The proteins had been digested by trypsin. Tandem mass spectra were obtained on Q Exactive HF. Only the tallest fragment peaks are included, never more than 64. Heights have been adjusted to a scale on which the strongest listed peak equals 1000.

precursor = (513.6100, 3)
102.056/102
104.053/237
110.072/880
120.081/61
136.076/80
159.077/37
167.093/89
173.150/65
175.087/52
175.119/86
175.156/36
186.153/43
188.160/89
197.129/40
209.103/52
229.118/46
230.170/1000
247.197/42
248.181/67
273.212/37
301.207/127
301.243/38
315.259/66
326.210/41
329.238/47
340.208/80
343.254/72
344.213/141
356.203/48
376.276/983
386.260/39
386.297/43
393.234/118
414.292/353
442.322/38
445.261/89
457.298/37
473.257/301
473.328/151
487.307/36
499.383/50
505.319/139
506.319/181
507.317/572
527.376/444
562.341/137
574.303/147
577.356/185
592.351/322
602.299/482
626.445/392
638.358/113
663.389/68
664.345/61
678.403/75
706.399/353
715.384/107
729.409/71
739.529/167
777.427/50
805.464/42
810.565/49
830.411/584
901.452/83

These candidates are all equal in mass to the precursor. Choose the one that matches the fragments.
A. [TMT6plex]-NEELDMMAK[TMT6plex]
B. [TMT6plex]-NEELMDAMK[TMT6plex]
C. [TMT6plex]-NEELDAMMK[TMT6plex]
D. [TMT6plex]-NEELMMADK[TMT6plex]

C
Looking at matched b and y ions, we get 6 for A, 6 for B, 9 for C and 6 for D.

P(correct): 0.90
Annotation: 102.06 -> Imm-E, 104.05 -> Imm-M, 230.17 -> whole tag, 344.21 -> b(1), 376.28 -> y(1), 445.26 -> a(2), 473.26 -> b(2), 507.32 -> y(2), 574.30 -> a(3), 602.30 -> b(3), 638.36 -> y(3), 715.38 -> b(4), 830.41 -> b(5), 901.45 -> b(6)
Likely co-fragmented peptide: [TMT6plex]-ALIVLAHSEK[TMT6plex], charge 3, m/z 513.66; its peaks: 414.29 -> b(2), 505.32 -> y(2), 527.38 -> b(3), 592.35 -> y(3), 626.45 -> b(4), 729.41 -> y(4), 739.53 -> b(5), 810.57 -> b(6)